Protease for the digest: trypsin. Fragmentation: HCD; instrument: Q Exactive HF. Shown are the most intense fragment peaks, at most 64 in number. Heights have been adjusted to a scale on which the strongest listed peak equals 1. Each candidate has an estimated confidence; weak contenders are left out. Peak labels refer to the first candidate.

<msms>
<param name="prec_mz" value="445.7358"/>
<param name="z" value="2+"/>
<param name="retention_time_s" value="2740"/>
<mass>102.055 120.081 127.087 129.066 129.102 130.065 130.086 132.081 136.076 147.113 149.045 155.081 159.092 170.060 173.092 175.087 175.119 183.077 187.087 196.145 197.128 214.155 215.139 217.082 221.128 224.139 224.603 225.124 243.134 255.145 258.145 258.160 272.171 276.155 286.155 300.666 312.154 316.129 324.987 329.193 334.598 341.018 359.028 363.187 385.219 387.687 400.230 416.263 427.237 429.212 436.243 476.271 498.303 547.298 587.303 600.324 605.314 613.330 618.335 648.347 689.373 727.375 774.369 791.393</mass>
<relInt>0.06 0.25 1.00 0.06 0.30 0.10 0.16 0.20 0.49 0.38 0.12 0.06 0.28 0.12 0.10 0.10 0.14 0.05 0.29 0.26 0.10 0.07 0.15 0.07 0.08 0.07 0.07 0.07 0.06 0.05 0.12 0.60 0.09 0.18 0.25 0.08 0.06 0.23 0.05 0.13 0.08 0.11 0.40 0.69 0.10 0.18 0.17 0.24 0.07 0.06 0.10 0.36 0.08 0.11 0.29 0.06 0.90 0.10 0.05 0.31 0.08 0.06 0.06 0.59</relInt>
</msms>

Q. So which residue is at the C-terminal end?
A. Lysine, K.

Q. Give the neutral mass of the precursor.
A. Neutral mass: 889.457 Da; formula: (m/z − 1.00728) × 2.

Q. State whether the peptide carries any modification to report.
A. No modifications to list.

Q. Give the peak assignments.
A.
147.113,y1 +K
276.155,y2 +E
363.187,y3 +S
476.271,y4 +I
605.314,y5 +E
791.393,y6 +W
286.155,b2 +VW
129.102,y1-H2O
130.086,y1-NH3
258.145,y2-H2O
587.303,y5-H2O
774.369,y6-NH3
387.687,y6-NH3²⁺
258.160,a2
215.139,EI-CO internal
217.082,SE internal
225.124,EI-H2O internal
243.134,EI internal
316.129,WE internal
429.212,WEI internal
102.055,imm. E
159.092,imm. W

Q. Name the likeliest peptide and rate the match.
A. VWEISEK (99%)

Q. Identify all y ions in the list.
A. y1, y2, y3, y4, y5 and y6.

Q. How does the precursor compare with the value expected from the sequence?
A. m/z (calc) = 445.7345; error = +2.8 ppm.

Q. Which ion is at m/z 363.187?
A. The ion y3 gives the peak at m/z 363.187; it corresponds to the last 3 residues (SEK), charge 1+.

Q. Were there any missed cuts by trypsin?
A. Missed cleavages: none.